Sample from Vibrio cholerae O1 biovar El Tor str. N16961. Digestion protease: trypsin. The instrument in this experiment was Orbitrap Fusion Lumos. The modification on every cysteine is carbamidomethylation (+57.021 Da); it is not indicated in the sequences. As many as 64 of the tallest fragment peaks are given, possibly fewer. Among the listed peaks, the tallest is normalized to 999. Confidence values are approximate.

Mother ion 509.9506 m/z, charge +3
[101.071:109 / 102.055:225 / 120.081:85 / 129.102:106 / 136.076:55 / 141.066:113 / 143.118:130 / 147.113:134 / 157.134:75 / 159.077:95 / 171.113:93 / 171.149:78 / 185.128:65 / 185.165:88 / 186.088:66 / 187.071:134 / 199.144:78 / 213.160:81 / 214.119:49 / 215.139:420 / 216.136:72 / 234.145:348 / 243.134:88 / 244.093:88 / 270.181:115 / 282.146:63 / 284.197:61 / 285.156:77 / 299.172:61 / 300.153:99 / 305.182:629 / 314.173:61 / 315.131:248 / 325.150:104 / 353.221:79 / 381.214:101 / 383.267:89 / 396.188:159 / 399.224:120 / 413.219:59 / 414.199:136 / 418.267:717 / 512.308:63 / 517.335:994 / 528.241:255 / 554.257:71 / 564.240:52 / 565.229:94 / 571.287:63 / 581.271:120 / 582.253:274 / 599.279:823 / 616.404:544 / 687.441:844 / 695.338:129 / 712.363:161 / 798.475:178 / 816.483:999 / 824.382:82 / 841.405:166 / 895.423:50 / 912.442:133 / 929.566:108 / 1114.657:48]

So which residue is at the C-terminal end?
K = lysine.

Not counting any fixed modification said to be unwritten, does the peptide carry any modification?
Nope.

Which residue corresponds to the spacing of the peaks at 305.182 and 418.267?
The separation is 113.085, consistent with leucine or isoleucine (L/I) at residue mass 113.084.

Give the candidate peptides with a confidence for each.
#1 ADQVNALEAVVIASK (0.99)

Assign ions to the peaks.
101.07: imm. Q
102.06: imm. E
129.10: y1-H2O
143.12: AV-CO internal
147.11: y1
157.13: AL-CO internal
159.08: a2
171.11: AV internal
171.15: VV-CO internal
185.13: AL internal
185.17: VI-CO internal
186.09: NA internal
187.07: b2
199.14: VV internal
213.16: VI internal
214.12: VN internal
215.14: LE-CO internal
216.14: y2-H2O
234.15: y2
243.13: LE internal
244.09: DQ internal
270.18: AVV internal
282.15: EAV-H2O internal
284.20: VIA internal
285.16: VNA internal
299.17: NAL internal
300.15: EAV internal
305.18: y3
314.17: ALE internal
315.13: b3
383.27: AVVI internal
396.19: b4-H2O
399.22: EAVV internal
414.20: b4
418.27: y4
517.34: y5
528.24: b5
571.29: a6
581.27: b6-H2O
582.25: b6-NH3
599.28: b6
616.40: y6
687.44: y7
695.34: b7-NH3
712.36: b7
798.48: y8-H2O
816.48: y8
824.38: b8-NH3
841.41: b8
895.42: b9-NH3
912.44: b9
929.57: y9
1114.66: y11